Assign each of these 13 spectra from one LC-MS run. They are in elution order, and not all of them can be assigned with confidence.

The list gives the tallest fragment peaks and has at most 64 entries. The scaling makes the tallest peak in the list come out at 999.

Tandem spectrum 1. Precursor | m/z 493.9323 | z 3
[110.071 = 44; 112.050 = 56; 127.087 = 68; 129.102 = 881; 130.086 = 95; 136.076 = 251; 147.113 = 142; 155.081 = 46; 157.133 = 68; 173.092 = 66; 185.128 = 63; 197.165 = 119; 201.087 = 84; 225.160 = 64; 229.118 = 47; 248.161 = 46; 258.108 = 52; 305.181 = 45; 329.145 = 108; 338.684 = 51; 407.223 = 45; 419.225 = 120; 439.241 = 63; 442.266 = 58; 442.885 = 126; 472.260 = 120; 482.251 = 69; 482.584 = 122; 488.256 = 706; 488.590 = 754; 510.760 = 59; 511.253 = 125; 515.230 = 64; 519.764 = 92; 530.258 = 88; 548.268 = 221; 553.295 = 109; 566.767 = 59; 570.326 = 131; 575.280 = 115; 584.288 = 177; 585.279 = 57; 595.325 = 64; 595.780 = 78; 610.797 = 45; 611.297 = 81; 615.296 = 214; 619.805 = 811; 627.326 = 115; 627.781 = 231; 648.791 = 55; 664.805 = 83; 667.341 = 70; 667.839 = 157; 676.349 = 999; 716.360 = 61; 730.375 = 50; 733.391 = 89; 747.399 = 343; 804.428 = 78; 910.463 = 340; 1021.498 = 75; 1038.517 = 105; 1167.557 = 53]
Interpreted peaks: 147.113 [y1 +K] | 248.161 [y2 +T] | 305.181 [y3 +G] | 419.225 [y4 +N] | 548.268 [y5 +E] | 338.684 [y6^2+ +K] | 747.399 [y7 +A] | 910.463 [y8 +Y] | 1038.517 [y9 +Q] | 519.764 [y9^2+] | 1167.557 [y10 +E] | 584.288 [y10^2+] | 619.805 [y11^2+ +A] | 442.266 [b4] | 570.326 [b5 +Q] | 733.391 [b6 +Y] | 804.428 [b7 +A] | 667.341 [b12^2+] | 129.102 [y1-18] | 130.086 [y1-17] | 530.258 [y5-18] | 730.375 [y7-17] | 1021.498 [y9-17] | 510.760 [y9-18^2+] | 511.253 [y9-17^2+] | 575.280 [y10-18^2+] | 610.797 [y11-18^2+] | 611.297 [y11-17^2+] | 667.839 [y12-17^2+] | 225.160 [b2-17] | 553.295 [b5-17] | 716.360 [b6-17] | 488.256 [precursor-17^3+] | 157.133 [LA-28 internal] | 173.092 [AE-28 internal] | 185.128 [LA internal] | 201.087 [AE internal] | 258.108 [EQ internal] | 329.145 [AEQ internal] | 136.076 [immonium Y] | 488.590 [precursor-17^3+ isotope]
Candidates:
* KLAEQYAKENGTK: 0.99
Bond coverage: 11 of 12 | Protein match: Ornithine transcarbamylase, mitochondrial (OTC, P00480) | Taxon: Homo sapiens | Neutral mass: 1478.775 Da

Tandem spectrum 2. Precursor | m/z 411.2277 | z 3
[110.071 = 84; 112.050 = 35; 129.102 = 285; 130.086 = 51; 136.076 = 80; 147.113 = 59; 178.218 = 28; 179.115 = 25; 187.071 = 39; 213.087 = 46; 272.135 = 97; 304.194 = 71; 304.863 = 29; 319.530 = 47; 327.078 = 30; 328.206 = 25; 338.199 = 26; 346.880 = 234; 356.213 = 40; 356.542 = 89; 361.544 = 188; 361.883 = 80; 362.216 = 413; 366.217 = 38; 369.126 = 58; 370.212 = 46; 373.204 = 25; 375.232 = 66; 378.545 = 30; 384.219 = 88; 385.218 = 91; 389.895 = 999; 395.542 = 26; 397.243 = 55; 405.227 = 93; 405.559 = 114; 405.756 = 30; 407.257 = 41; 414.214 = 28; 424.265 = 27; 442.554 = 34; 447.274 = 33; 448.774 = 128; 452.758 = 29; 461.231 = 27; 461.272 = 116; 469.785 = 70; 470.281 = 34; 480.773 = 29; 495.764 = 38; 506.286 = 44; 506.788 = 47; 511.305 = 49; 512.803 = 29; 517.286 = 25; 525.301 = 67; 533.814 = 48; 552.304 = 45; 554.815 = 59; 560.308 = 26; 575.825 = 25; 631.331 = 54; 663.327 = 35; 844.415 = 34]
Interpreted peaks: 480.773 [y7^2+] | 272.135 [b2 +RD] | 385.218 [b3 +I] | 405.756 [b6^2+ +LRR] | 469.785 [b7^2+ +Q] | 533.814 [b8^2+ +Q] | 448.774 [y7-64^2+] | 397.243 [b6-17^2+] | 461.272 [b7-17^2+] | 525.301 [b8-17^2+] | 389.895 [precursor-64^3+] | 405.227 [precursor-18^3+] | 405.559 [precursor-18^3+ isotope]
Candidates:
* RDILRRQQM[Oxidation]: 0.95
Bond coverage: 5 of 8 | Protein match: Histone acetyltransferase p300 (EP300, Q09472) | Taxon: Homo sapiens | Neutral mass: 1230.661 Da

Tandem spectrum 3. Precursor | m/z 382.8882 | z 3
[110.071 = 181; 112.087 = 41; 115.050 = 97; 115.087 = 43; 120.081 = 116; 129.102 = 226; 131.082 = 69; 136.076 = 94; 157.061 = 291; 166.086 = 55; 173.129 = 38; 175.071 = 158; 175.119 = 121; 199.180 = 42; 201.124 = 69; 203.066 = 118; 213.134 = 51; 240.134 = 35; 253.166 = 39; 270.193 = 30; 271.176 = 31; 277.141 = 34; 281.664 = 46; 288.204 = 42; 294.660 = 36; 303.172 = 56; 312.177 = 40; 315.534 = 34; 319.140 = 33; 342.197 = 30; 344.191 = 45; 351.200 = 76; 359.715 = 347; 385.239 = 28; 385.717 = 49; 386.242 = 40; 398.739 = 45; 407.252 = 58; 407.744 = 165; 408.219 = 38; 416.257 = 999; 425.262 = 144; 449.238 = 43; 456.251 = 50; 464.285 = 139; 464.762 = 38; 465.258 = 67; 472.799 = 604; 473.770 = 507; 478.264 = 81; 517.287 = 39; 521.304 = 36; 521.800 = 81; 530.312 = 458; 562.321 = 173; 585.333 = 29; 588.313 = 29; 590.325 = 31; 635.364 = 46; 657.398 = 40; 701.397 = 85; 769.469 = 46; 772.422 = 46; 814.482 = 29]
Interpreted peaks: 288.204 [y2 +RI] | 425.262 [y3 +H] | 213.134 [y3^2+] | 562.321 [y4 +H] | 281.664 [y4^2+] | 359.715 [y5^2+ +R] | 416.257 [y6^2+ +L] | 472.799 [y7^2+ +L] | 315.534 [y7^3+] | 530.312 [y8^2+ +D] | 203.066 [b2 +SD] | 585.333 [b5 +LLR] | 270.193 [y2-18] | 271.176 [y2-17] | 407.252 [y3-18] | 701.397 [y5-17] | 351.200 [y5-17^2+] | 814.482 [y6-17] | 407.744 [y6-17^2+] | 464.285 [y7-17^2+] | 521.304 [y8-18^2+] | 521.800 [y8-17^2+] | 175.071 [a2] | 110.071 [immonium H] | 112.087 [immonium R-17]
Candidates:
* SDLLRHHRI: 0.75
* SDLIRHHRI: 0.20
Neutral mass: 1145.643 Da

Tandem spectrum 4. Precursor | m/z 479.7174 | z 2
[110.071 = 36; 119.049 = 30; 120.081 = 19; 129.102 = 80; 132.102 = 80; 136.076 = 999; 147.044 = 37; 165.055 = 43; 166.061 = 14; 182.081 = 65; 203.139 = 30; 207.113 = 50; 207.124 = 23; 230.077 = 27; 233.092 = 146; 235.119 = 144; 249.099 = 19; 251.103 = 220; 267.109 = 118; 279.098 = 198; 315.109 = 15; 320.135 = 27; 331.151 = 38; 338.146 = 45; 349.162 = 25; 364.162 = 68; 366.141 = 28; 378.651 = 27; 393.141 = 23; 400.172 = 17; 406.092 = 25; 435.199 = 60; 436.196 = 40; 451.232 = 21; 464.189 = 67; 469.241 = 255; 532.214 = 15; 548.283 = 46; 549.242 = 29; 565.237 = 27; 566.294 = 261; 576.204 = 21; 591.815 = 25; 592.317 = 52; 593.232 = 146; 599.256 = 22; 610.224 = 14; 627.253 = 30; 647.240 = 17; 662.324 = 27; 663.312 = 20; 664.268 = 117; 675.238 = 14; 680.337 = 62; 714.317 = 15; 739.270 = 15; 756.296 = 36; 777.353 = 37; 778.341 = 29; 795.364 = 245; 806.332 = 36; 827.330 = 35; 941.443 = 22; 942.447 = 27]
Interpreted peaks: 132.102 [y1 +L] | 203.139 [y2 +A] | 469.241 [y4 +HE] | 566.294 [y5 +P] | 680.337 [y6 +N] | 795.364 [y7 +D] | 279.098 [b2 +YD] | 393.141 [b3 +N] | 627.253 [b5 +PH] | 756.296 [b6 +E] | 378.651 [b6^2+] | 827.330 [b7 +A] | 451.232 [y4-18] | 548.283 [y5-18] | 662.324 [y6-18] | 663.312 [y6-17] | 777.353 [y7-18] | 778.341 [y7-17] | 610.224 [b5-17] | 739.270 [b6-17] | 251.103 [a2] | 599.256 [a5] | 207.124 [PH-28 internal] | 230.077 [DN internal] | 235.119 [PH internal] | 249.099 [HE-18 internal] | 267.109 [HE internal] | 320.135 [HEA-18 internal] | 338.146 [HEA internal] | 349.162 [NPH internal] | 364.162 [PHE internal] | 435.199 [PHEA internal] | 464.189 [DNPH internal] | 110.071 [immonium H] | 136.076 [immonium Y]
Candidates:
* YDNPHEAL: 0.99
Bond coverage: 7 of 7 | Protein match: Pre-mRNA-processing-splicing factor 8 (PRPF8, Q6P2Q9) | Taxon: Homo sapiens | Neutral mass: 957.420 Da

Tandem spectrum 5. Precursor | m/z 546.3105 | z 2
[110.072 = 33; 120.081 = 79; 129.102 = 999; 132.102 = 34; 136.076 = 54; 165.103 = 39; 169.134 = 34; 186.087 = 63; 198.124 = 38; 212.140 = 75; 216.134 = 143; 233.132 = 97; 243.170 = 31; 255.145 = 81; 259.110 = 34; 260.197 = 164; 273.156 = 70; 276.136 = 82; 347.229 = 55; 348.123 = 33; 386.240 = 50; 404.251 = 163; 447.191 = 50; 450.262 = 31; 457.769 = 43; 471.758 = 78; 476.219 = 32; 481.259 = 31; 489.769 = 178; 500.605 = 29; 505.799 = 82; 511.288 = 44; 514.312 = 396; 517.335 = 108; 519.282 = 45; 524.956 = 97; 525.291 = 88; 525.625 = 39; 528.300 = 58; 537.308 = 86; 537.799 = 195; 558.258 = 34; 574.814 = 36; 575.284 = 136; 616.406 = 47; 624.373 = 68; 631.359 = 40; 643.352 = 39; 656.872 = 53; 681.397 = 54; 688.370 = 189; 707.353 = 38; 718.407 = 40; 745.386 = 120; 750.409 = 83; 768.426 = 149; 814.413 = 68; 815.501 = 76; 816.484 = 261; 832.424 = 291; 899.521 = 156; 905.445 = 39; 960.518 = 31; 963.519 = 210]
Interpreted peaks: 132.102 [y1 +L] | 260.197 [y2 +K] | 347.229 [y3 +S] | 404.251 [y4 +G] | 517.335 [y5 +I] | 616.406 [y6 +V] | 816.484 [y8 +AE] | 963.519 [y9 +M[Oxidation]] | 276.136 [b2 +KM[Oxidation]] | 476.219 [b4 +AE] | 575.284 [b5 +V] | 688.370 [b6 +I] | 745.386 [b7 +G] | 832.424 [b8 +S] | 960.518 [b9 +K] | 243.170 [y2-17] | 386.240 [y4-18] | 899.521 [y9-64] | 212.140 [b2-64] | 259.110 [b2-17] | 511.288 [b5-64] | 558.258 [b5-17] | 624.373 [b6-64] | 681.397 [b7-64] | 768.426 [b8-64] | 814.413 [b8-18] | 471.758 [b9-18^2+] | 514.312 [precursor-64^2+] | 537.308 [precursor-18^2+] | 537.799 [precursor-17^2+] | 255.145 [GSK-18 internal] | 273.156 [GSK internal] | 348.123 [M[Oxidation]AE internal] | 447.191 [M[Oxidation]AEV internal]
Candidates:
* KM[Oxidation]AEVIGSKL: 0.99
Bond coverage: 8 of 9 | Protein match: Midasin (MDN1, Q9NU22) | Taxon: Homo sapiens | Neutral mass: 1090.606 Da

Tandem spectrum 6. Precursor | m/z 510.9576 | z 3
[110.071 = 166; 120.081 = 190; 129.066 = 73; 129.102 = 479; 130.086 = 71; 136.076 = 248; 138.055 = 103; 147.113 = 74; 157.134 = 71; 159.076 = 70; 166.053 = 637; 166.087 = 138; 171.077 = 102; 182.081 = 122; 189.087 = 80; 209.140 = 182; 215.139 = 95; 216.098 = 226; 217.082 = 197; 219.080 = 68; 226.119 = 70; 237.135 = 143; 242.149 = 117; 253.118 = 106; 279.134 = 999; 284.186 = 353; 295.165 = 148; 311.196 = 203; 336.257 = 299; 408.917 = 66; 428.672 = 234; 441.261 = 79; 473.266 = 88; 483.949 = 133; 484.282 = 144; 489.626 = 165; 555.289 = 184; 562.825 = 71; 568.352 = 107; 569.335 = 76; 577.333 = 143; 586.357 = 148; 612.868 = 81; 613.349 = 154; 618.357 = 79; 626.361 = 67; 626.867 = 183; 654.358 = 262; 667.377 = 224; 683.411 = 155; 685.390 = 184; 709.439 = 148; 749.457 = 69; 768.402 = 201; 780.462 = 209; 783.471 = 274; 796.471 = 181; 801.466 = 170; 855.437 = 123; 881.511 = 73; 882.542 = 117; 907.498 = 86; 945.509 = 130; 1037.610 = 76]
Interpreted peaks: 166.053 [y1 +M[Oxidation]] | 279.134 [y2 +L] | 945.509 [y9] | 586.357 [b5] | 683.411 [b6 +P] | 577.333 [b11^2+] | 626.867 [b12^2+ +V] | 215.139 [y2-64] | 881.511 [y9-64] | 569.335 [b5-17] | 618.357 [b12-17^2+] | 489.626 [precursor-64^3+]
Candidates:
* KESKLPGDKGLVLM[Oxidation]: 0.90
Bond coverage: 5 of 13 | Protein match: Calnexin (CANX, P27824) | Taxon: Homo sapiens | Neutral mass: 1529.851 Da

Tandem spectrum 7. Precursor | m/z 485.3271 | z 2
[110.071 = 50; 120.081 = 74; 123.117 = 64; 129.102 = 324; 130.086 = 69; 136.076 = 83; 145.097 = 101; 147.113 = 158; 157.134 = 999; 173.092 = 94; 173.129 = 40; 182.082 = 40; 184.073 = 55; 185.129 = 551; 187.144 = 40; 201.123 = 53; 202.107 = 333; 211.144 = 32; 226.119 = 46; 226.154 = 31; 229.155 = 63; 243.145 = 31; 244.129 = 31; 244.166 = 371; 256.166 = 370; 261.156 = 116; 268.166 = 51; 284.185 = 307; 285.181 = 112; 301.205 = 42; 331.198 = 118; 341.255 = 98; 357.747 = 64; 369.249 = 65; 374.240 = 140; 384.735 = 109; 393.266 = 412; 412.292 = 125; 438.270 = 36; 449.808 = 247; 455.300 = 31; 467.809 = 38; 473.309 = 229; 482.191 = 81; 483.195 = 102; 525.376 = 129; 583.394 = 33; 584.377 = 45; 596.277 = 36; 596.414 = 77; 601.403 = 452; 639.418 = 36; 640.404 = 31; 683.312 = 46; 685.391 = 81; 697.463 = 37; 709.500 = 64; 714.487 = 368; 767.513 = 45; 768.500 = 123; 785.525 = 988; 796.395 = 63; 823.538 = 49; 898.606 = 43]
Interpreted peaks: 147.113 [y1 +K] | 261.156 [y2 +N] | 374.240 [y3 +L] | 473.309 [y4 +V] | 601.403 [y5 +K] | 301.205 [y5^2+] | 714.487 [y6 +I] | 357.747 [y6^2+] | 785.525 [y7 +A] | 393.266 [y7^2+] | 898.606 [y8 +L] | 449.808 [y8^2+] | 185.129 [b2 +AL] | 256.166 [b3 +A] | 369.249 [b4 +I] | 596.414 [b6 +KV] | 709.500 [b7 +L] | 823.538 [b8 +N] | 129.102 [y1-18] | 130.086 [y1-17] | 243.145 [y2-18] | 244.129 [y2-17] | 455.300 [y4-18] | 584.377 [y5-17] | 697.463 [y6-17] | 768.500 [y7-17] | 157.134 [a2] | 341.255 [a4] | 412.292 [AIKV internal]
Candidates:
* ALAIKVLNK: 0.99
Bond coverage: 8 of 8 | Protein match: Proteasome subunit alpha type-4 (PSMA4, P25789) | Taxon: Homo sapiens | Neutral mass: 968.640 Da

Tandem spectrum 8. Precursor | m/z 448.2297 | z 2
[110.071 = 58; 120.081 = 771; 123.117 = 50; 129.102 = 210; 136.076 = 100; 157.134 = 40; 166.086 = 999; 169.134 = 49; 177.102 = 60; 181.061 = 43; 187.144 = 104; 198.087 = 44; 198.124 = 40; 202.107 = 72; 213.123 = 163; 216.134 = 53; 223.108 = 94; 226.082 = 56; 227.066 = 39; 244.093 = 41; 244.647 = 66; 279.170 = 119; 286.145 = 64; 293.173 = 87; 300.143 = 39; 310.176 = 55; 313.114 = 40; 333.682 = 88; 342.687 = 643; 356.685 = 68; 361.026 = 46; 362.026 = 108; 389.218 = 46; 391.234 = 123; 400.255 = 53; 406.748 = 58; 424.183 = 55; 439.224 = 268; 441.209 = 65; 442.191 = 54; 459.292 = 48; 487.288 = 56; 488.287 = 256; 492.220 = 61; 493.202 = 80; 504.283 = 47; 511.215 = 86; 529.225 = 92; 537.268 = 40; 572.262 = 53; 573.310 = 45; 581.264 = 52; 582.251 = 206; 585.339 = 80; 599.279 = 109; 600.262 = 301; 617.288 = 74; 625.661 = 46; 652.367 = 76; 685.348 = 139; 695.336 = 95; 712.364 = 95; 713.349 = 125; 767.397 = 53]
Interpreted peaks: 166.086 [y1 +F] | 279.170 [y2 +L] | 652.367 [y6] | 767.397 [y7 +D] | 244.093 [b2 +QD] | 617.288 [b6] | 226.082 [b2-18] | 227.066 [b2-17] | 313.114 [b3-18] | 441.209 [b4-18] | 442.191 [b4-17] | 529.225 [b5-17] | 599.279 [b6-18] | 600.262 [b6-17] | 300.143 [b6-18^2+] | 712.364 [b7-18] | 713.349 [b7-17] | 356.685 [b7-18^2+] | 439.224 [precursor-18^2+] | 198.124 [SK-18 internal] | 216.134 [SK internal] | 400.255 [KSAL internal] | 120.081 [immonium F]
Candidates:
* QDSKSALF: 0.98
Bond coverage: 4 of 7 | Protein match: Rabankyrin-5 (ANKFY1, Q9P2R3) | Taxon: Homo sapiens | Neutral mass: 894.445 Da

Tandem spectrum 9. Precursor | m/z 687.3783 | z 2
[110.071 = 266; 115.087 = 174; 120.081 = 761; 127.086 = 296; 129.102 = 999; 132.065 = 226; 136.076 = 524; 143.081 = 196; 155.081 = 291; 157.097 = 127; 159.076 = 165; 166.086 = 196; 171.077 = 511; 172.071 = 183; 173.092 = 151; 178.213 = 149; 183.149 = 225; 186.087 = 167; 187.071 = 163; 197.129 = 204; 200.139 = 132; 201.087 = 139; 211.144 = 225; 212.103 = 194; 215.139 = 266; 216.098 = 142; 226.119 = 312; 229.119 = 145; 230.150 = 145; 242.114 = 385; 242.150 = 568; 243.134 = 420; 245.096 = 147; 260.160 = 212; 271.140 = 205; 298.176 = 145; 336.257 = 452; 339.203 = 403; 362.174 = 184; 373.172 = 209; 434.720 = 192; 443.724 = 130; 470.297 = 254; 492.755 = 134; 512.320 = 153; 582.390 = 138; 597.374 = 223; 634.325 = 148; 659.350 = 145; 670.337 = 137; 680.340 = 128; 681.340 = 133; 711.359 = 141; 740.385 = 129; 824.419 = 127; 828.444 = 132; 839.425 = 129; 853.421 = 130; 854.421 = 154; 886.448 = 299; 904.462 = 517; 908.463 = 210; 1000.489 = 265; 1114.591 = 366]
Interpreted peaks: 260.160 [y2 +QI] | 470.297 [y4 +PL] | 172.071 [b2 +NG] | 271.140 [b3 +V] | 512.320 [b5 +KI] | 659.350 [b6 +M[Oxidation]] | 904.462 [b9 +GTS] | 1114.591 [b11 +PL] | 242.150 [y2-18] | 243.134 [y2-17] | 886.448 [b9-18] | 443.724 [b9-18^2+]
Candidates:
* NGVKIM[Oxidation]GTSPLQI: 0.99
Bond coverage: 6 of 12 | Protein match: Carbamoyl-phosphate synthase [ammonia], mitochondrial (CPS1, P31327) | Taxon: Homo sapiens | Neutral mass: 1372.742 Da

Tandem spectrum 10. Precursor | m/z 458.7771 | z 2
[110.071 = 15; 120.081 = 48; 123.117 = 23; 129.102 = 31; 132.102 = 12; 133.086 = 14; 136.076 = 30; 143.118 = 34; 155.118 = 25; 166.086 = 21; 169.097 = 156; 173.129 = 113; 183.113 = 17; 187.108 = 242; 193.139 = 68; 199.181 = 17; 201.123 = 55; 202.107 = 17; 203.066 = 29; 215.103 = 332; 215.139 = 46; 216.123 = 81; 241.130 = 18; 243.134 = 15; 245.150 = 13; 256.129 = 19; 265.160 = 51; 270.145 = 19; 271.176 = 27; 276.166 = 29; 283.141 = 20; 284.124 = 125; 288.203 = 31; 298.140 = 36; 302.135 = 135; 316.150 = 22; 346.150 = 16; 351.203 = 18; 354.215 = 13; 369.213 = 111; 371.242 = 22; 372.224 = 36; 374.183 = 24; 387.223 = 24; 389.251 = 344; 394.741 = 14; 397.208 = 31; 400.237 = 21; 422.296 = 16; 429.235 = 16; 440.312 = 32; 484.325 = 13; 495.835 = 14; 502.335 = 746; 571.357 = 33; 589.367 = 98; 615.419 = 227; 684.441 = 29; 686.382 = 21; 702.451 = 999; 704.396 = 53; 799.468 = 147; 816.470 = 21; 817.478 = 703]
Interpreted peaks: 132.102 [y1 +L] | 288.203 [y2 +R] | 389.251 [y3 +T] | 502.335 [y4 +I] | 615.419 [y5 +L] | 702.451 [y6 +S] | 817.478 [y7 +D] | 215.103 [b2 +VD] | 302.135 [b3 +S] | 271.176 [y2-17] | 371.242 [y3-18] | 372.224 [y3-17] | 484.325 [y4-18] | 684.441 [y6-18] | 799.468 [y7-18] | 400.237 [y7-18^2+] | 284.124 [b3-18] | 397.208 [b4-18] | 187.108 [a2] | 173.129 [SL-28 internal] | 183.113 [SL-18 internal] | 201.123 [SL internal] | 203.066 [DS internal] | 215.139 [IT internal] | 298.140 [DSL-18 internal] | 316.150 [DSL internal] | 429.235 [DSLI internal]
Candidates:
* VDSLITRL: 0.99
Bond coverage: 7 of 7 | Protein match: Serine/threonine-protein phosphatase PP1-beta catalytic subunit (PPP1CB, P62140) | Taxon: Homo sapiens | Neutral mass: 915.540 Da

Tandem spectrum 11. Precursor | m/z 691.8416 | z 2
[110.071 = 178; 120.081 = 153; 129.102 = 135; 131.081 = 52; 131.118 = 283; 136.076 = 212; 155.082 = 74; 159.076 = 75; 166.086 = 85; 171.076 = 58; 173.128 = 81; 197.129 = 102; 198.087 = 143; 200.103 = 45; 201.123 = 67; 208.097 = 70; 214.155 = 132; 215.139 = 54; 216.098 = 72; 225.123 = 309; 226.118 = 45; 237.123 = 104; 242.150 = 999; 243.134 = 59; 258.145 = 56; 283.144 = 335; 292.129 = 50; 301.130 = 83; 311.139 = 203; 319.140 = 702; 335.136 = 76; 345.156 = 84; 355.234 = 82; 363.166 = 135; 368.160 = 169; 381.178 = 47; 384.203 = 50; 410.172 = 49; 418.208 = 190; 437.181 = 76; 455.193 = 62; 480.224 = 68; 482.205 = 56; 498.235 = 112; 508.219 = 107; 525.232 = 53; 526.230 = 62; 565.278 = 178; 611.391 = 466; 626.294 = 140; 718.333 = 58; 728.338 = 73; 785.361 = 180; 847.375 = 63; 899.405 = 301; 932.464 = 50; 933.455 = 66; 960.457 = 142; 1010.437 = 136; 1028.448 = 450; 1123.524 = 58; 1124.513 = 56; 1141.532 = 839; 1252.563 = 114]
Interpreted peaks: 319.140 [y2 +HY] | 418.208 [y3 +V] | 565.278 [y4 +F] | 728.338 [y5 +Y] | 785.361 [y6 +G] | 899.405 [y7 +N] | 1028.448 [y8 +E] | 1141.532 [y9 +I] | 242.150 [b2 +IQ] | 355.234 [b3 +I] | 301.130 [y2-18] | 1010.437 [y8-18] | 1123.524 [y9-18] | 1124.513 [y9-17] | 1252.563 [y10-17] | 626.294 [y10-18^2+] | 225.123 [b2-17] | 214.155 [a2] | 215.139 [IE-28 internal] | 243.134 [IE internal] | 283.144 [YF-28 internal] | 311.139 [YF internal] | 335.136 [NGY internal] | 368.160 [GYF internal] | 384.203 [FVH internal] | 482.205 [NGYF internal] | 110.071 [immonium H] | 120.081 [immonium F] | 136.076 [immonium Y]
Candidates:
* IQIENGYFVHY: 0.99
Bond coverage: 8 of 10 | Neutral mass: 1381.669 Da

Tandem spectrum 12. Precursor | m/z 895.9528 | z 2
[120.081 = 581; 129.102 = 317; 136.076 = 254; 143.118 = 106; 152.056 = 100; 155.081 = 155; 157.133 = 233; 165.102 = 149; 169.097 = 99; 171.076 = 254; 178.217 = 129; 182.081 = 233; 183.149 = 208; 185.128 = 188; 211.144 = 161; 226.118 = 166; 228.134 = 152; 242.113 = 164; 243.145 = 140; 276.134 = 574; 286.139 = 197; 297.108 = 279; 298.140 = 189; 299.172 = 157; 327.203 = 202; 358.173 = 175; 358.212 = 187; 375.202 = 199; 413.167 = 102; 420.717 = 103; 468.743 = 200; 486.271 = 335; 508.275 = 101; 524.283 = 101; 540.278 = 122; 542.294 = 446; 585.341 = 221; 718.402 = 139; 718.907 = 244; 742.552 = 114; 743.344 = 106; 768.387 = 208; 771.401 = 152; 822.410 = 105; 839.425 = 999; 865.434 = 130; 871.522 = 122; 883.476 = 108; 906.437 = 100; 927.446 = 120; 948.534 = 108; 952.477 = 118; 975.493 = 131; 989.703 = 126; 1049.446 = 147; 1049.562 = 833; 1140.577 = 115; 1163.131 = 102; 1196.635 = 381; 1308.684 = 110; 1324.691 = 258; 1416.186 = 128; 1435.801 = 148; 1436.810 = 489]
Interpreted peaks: 182.081 [y1 +Y] | 297.108 [y2 +D] | 952.477 [y8] | 185.128 [b2 +AI] | 299.172 [b3 +N] | 542.294 [b5 +KD] | 768.387 [b7 +PE] | 839.425 [b8 +A] | 468.743 [b9^2+ +P] | 1049.562 [b10 +I] | 1196.635 [b11 +F] | 1324.691 [b12 +Q] | 524.283 [b5-18] | 157.133 [a2] | 169.097 [AP internal] | 183.149 [PI-28 internal] | 211.144 [PI internal] | 228.134 [IN internal] | 243.145 [NK internal] | 276.134 [FQ internal] | 286.139 [VAD internal] | 298.140 [PEA internal] | 358.173 [NKD internal] | 358.212 [PIF internal] | 375.202 [FQV internal] | 413.167 [DPEA internal] | 486.271 [PIFQ internal] | 508.275 [PEAPI internal] | 585.341 [PIFQV internal] | 120.081 [immonium F] | 136.076 [immonium Y]
Candidates:
* AINKDPEAPIFQVADY: 0.99
Bond coverage: 11 of 15 | Protein match: Electron transfer flavoprotein subunit alpha, mitochondrial (ETFA, P13804) | Taxon: Homo sapiens | Neutral mass: 1789.891 Da

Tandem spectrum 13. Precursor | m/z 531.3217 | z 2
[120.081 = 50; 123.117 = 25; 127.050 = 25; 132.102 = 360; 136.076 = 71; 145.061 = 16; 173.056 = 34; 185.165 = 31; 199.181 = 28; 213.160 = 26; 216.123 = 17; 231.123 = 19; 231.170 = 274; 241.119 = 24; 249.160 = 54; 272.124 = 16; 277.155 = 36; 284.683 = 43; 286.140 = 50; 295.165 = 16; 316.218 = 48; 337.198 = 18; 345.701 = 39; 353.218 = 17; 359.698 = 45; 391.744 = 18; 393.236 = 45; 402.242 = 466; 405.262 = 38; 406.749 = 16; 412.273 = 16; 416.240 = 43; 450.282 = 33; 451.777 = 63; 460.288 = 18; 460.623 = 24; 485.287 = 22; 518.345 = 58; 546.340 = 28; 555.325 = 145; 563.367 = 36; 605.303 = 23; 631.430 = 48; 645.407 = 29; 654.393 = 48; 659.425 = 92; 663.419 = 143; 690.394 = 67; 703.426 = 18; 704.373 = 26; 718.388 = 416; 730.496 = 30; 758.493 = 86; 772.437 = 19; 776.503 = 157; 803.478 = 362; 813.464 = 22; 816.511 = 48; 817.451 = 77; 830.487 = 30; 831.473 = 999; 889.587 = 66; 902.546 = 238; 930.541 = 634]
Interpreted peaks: 132.102 [y1 +L] | 231.170 [y2 +V] | 663.419 [y5 +RYI] | 776.503 [y6 +I] | 889.587 [y7 +L] | 173.056 [b2 +GD] | 286.140 [b3 +L] | 555.325 [b5 +IR] | 718.388 [b6 +Y] | 359.698 [b6^2+] | 831.473 [b7 +I] | 416.240 [b7^2+] | 930.541 [b8 +V] | 213.160 [y2-18] | 813.464 [b7-18] | 145.061 [a2] | 690.394 [a6] | 803.478 [a7] | 902.546 [a8] | 249.160 [YI-28 internal] | 277.155 [YI internal] | 546.340 [LIRY internal] | 136.076 [immonium Y]
Candidates:
* GDLIRYIVL: 0.99
Bond coverage: 7 of 8 | Protein match: Serine/threonine-protein kinase ATR (ATR, Q13535) | Taxon: Homo sapiens | Neutral mass: 1060.629 Da

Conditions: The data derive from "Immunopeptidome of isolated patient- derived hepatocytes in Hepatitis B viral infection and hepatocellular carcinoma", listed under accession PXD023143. The biological material was derived from Homo sapiens. Conditions of this sample: extract: HLA-I bound peptides (immunoprecipitation). The peptides were not produced by a protease digestion step. For these measurements the instrument was Orbitrap Fusion Lumos and fragmentation was done by HCD.